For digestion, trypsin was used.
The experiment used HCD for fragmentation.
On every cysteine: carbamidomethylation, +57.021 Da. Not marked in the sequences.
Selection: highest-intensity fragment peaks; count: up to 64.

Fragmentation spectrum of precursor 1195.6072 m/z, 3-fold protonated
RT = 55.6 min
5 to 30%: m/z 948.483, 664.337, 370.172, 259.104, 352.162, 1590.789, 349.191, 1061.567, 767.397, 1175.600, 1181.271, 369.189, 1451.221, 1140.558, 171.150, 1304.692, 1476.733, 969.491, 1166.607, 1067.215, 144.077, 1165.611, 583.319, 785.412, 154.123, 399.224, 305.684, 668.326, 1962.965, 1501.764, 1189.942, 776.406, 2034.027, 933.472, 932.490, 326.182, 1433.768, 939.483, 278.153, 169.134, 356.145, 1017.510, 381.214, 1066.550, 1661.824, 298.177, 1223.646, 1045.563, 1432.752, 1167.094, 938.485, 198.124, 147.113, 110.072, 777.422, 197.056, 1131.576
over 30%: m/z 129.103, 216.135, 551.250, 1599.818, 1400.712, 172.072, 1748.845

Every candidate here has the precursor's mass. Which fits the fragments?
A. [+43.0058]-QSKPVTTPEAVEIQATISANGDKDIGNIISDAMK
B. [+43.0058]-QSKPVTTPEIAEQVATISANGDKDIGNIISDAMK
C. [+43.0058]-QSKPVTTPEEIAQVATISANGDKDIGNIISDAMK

Pick C, [+43.0058]-QSKPVTTPEEIAQVATISANGDKDIGNIISDAMK. b and y ions matched in the spectrum: 25 for A, 25 for B and 27 for C.

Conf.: 0.90
Ion assignments:
129.103 y1-H2O
144.077 a1
147.113 y1
172.072 b1
198.124 int. SK-H2O
216.135 int. SK
259.104 b2
278.153 y2
298.177 int. PVT
349.191 y3
356.145 int. PEE
369.189 b3-H2O
370.172 b3-NH3
399.224 int. PVTT
551.250 y5
583.319 b5
664.337 y6
668.326 int. PEEIAQ
767.397 b7-H2O
776.406 b14²⁺
777.422 y7
785.412 b7
948.483 y9
1017.510 y20²⁺
1061.567 y10
1140.558 b10
1166.607 y23²⁺
1189.942 p-NH3³⁺
1304.692 y12
1400.712 y27²⁺
1451.221 y28²⁺
1476.733 y14
1501.764 y29²⁺
1590.789 y15
1599.818 y31²⁺
1661.824 y16
1748.845 y17
1962.965 y19
2034.027 y20